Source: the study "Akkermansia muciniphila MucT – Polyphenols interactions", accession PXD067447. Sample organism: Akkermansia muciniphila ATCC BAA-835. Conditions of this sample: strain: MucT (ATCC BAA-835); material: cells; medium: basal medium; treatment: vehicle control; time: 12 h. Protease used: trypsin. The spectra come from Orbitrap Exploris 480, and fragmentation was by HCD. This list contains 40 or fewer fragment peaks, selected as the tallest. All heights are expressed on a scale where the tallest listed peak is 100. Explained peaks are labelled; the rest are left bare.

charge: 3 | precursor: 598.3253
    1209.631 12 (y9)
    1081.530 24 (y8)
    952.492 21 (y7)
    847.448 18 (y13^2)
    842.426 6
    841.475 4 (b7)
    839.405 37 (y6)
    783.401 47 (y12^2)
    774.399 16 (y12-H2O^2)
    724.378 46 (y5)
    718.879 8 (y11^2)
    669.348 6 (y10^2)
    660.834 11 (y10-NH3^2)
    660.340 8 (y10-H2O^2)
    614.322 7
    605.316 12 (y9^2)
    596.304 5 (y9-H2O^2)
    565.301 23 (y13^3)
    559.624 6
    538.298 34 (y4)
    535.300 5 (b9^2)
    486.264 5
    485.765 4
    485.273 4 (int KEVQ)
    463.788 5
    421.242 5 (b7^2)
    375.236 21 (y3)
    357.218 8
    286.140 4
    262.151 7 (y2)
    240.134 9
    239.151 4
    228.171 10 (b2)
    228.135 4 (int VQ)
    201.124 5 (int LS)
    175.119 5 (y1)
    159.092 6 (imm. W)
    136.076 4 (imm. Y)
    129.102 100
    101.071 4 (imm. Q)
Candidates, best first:
- VKEVQKEIDWYLSR, probability 0.99
Mods: none | Formula: C82H129N21O24 | Precursor mass error: +1.2 ppm | Matched intensity: 72% | Backbone bonds with an ion: 13 of 13 | Protein match: Aminoglycoside phosphotransferase domain-containing protein (Amuc_0030, B2UL88) | Species: Akkermansia muciniphila